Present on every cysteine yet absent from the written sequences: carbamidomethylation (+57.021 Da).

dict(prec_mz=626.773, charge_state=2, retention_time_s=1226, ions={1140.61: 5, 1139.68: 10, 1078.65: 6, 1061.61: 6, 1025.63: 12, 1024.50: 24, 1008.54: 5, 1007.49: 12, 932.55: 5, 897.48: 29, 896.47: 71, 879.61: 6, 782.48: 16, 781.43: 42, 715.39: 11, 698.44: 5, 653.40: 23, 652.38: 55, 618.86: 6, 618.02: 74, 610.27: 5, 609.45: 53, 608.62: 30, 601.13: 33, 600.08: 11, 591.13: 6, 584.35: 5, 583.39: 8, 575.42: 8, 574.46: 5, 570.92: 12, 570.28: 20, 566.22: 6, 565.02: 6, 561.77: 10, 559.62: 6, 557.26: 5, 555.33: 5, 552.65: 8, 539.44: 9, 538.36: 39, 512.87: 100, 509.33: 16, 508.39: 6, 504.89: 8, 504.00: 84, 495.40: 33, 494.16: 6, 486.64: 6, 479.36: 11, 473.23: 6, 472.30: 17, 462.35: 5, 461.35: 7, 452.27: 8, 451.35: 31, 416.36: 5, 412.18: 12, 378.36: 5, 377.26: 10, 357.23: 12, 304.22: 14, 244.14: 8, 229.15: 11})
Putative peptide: LDQDENSFER
Confidence: 0.99
Modifications: none
Formula: C51H77N15O22
Calculated monoisotopic mass: 1251.5368 Da
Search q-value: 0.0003
Precursor neutral mass: 1251.531 Da
Termini: one end was not made by the enzyme
Order not fixed by the main ion series: none
Interpreted peaks: 304.22 y2, 451.35 y3, 538.36 y4, 652.38 y5, 781.43 y6, 896.47 y7, 1024.50 y8, 512.87 y8++, 1139.68 y9, 570.28 y9++, 229.15 b2, 357.23 b3, 472.30 b4, 715.39 b6, 1078.65 b9, 1007.49 y8-NH3, 583.39 b5-H2O, 698.44 b6-NH3, 932.55 b8-NH3, 1061.61 b9-NH3, 618.02 precursor-H2O++, 452.27 y3 13C, 473.23 b4 13C, 539.44 y4 13C, 653.40 y5 13C, 782.48 y6 13C, 897.48 y7 13C, 1008.54 y8-NH3 13C, 1025.63 y8 13C, 1140.61 y9 13C

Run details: The sample was prepared from Bacillus subtilis subsp. subtilis str. 168. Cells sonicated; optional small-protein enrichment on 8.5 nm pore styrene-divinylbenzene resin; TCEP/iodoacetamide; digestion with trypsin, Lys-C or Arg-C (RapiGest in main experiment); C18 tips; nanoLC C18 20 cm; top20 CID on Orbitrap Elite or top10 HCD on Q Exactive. Experimental condition: strain: 168 trp+; material: cells (intracellular proteins); extract: Arg-C digest; method: LTQ Orbitrap Elite, CID. Proteins were digested with trypsin. Fragmentation mode: CID. Fragment masses are of low resolution, good to about 0.5 m/z.